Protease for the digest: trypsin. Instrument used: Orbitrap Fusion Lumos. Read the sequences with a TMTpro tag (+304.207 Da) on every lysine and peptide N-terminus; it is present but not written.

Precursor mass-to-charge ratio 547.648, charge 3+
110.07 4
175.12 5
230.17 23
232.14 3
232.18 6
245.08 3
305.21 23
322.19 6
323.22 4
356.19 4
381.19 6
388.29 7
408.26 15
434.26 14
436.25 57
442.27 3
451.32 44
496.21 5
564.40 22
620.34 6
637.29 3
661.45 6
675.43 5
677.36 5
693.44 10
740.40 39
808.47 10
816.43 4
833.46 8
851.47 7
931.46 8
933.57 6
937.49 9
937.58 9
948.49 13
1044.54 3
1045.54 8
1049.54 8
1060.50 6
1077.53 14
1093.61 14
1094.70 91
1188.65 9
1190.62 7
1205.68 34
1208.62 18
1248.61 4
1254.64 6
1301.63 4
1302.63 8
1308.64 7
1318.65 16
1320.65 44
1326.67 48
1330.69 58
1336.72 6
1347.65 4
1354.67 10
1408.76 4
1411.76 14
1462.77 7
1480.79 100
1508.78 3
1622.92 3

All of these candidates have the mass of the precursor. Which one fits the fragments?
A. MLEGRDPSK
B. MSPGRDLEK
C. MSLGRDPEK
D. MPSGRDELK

Option D. Looking at matched b and y ions, we get 4 for A, 10 for B, 4 for C and 12 for D.

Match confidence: confident
Explained peaks: y1 at 451.32, y2 at 564.40, y3 at 693.44, y4 at 808.47, y8 at 1205.68, b1 at 436.25, b3 at 620.34, b4 at 677.36, b5 at 833.46, b6 at 948.49, b7 at 1077.53, b8 at 1190.62, y3-18 at 675.43, y8-17 at 1188.65, b5-17 at 816.43, b6-17 at 931.46, b7-17 at 1060.50, a1 at 408.26, a7 at 1049.54, cleaved tag at 305.21